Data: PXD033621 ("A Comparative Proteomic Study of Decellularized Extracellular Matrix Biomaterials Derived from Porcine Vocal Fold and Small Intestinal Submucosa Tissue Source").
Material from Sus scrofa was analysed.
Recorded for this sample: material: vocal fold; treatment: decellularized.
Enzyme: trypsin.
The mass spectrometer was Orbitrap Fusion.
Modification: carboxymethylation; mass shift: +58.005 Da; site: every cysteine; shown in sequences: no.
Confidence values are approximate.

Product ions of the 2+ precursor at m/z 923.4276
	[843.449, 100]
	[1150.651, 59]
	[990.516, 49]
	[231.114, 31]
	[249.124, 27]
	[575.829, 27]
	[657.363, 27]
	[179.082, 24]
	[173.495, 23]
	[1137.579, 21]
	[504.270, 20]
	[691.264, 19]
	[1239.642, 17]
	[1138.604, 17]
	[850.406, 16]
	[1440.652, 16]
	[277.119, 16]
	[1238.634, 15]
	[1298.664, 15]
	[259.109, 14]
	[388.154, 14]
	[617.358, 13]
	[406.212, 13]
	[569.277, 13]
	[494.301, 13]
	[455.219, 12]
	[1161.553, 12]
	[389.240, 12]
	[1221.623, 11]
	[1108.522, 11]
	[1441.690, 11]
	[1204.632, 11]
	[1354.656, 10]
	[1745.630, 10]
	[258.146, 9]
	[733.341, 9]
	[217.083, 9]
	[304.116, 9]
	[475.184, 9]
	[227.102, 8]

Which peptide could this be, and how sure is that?
EFESDTFFPEIDLEK 99%

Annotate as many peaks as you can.
y7 (843.45), y8 (990.52), a2 (249.12), y9 (1137.58), y4 (504.27), b6-H2O (691.26), y10 isotope (1239.64), b2 (277.12), y10 (1238.63), b2-H2O (259.11), b3-H2O (388.15), y5 (617.36), y3 (389.24), y2-H2O (258.15), int. ES (217.08), int. SDT (304.12), b4-H2O (475.18), int. PE (227.10)

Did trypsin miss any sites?
The peptide contains none.

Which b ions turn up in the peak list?
b2.